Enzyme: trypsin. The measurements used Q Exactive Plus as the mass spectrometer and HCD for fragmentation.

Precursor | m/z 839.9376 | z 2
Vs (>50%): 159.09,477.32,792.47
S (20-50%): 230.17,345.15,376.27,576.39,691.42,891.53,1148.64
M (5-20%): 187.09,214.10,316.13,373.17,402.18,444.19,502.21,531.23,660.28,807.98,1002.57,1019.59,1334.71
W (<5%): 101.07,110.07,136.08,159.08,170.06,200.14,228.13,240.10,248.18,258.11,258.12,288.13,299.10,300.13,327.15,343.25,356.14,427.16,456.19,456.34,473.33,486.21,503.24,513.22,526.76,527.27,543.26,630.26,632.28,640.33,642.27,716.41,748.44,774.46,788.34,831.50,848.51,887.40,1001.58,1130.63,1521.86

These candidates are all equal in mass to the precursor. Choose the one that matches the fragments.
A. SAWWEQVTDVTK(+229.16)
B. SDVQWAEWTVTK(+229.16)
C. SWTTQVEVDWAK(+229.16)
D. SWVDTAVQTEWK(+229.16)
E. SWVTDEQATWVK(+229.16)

SAWWEQVTDVTK(+229.16), listed as A.

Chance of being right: 99%
Explained peaks: 101.07 is Q immonium, 159.08 is b2, 159.09 is W immonium, 200.14 is int. QV-CO, 228.13 is int. QV, 230.17 is intact tag, 240.10 is int. EQ-H2O, 258.11 is int. EQ, 258.12 is int. AW, 288.13 is int. WE-CO, 316.13 is int. WE, 327.15 is b3-H2O, 345.15 is b3, 373.17 is int. WW, 376.27 is y1, 444.19 is int. WEQ, 477.32 is y2, 502.21 is int. WWE, 503.24 is a4, 513.22 is b4-H2O, 531.23 is b4, 543.26 is int. WEQV, 576.39 is y3, 630.26 is int. WWEQ, 632.28 is a5, 642.27 is b5-H2O, 660.28 is b5, 691.42 is y4, 774.46 is y5-H2O, 788.34 is b6, 792.47 is y5, 887.40 is b7, 891.53 is y6, 1001.58 is y7-H2O, 1002.57 is y7-NH3, 1019.59 is y7, 1130.63 is y8-H2O, 1148.64 is y8, 1334.71 is y9